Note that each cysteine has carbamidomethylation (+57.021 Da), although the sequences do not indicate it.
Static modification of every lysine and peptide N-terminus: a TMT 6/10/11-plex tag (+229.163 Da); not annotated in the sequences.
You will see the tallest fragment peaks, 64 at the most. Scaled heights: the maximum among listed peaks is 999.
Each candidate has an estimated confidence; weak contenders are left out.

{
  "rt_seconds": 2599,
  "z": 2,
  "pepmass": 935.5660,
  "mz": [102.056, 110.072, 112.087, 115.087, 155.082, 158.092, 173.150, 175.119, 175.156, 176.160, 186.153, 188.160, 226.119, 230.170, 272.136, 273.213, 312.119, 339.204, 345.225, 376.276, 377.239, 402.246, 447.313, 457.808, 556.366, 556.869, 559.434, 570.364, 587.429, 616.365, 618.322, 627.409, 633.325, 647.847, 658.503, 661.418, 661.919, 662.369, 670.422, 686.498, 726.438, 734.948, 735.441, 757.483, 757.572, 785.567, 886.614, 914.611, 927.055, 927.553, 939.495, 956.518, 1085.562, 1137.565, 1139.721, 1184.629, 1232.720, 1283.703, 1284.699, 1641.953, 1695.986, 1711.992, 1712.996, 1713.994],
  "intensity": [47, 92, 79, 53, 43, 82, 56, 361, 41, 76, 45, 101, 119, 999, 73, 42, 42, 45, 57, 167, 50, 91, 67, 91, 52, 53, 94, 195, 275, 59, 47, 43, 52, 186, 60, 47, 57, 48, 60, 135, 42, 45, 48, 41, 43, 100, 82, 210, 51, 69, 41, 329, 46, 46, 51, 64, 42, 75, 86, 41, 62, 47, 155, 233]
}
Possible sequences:
- KVVEPQISELNR, 99%
PTMs: only the fixed ones
Calculated mass: 1869.1089 Da
Share of listed intensity explained: 65%
Source protein: Dystrophin (Dmd, P11531)
Position in protein: 1753-1764
Order not fixed by the main ion series: P5-Q6, L10-N11
Matched peaks:
ion	m/z
y1	175.12
y3	402.25
y5	618.32
y8	956.52
y9	1085.56
y10	1184.63
y11	1283.70
b1	587.43
b2	686.50
b3	785.57
b4	914.61
b6	1139.72
b6^2+	570.36
b8^2+	670.42
b9^2+	734.95
y1-NH3	158.09
y2-NH3	272.14
y8-NH3	939.50
b8-H2O^2+	661.42
b9-NH3^2+	726.44
a1	559.43
a2	658.50
a3	757.57
a4	886.61
prec-NH3^2+	927.06
int PQ	226.12
int PQI	339.20
imm E	102.06
imm R-NH3	112.09
whole tag	230.17
b8-H2O^2+ 13C	661.92
prec-NH3^2+ 13C	927.55
y11 13C	1284.70

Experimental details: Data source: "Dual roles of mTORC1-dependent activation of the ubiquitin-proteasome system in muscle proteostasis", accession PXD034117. Sample: Mus musculus. Recorded for this sample: material: skeletal muscle. Peptides were produced with trypsin as the protease. Source instrument: Q Exactive HF.